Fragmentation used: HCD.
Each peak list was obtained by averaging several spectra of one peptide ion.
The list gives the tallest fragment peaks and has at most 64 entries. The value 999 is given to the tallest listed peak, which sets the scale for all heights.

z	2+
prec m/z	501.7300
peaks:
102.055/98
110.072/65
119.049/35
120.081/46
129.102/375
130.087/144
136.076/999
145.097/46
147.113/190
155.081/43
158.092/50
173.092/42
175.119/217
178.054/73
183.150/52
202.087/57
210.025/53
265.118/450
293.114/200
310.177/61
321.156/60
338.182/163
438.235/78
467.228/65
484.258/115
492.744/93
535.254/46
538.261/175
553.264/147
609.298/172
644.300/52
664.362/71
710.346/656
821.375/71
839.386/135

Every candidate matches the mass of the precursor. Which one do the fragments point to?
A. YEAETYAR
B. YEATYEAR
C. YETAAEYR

C

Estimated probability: 0.99
Assignments:
136.076,immonium Y
710.346,y6
265.118,a2
175.119,y1
293.114,b2
538.261,y4
609.298,y5
338.182,y2
839.386,y7
102.055,immonium E
821.375,y7-H2O
467.228,y3
321.156,y2-NH3
158.092,y1-NH3
145.097,int TA-CO
155.081,int TA-H2O
173.092,int TA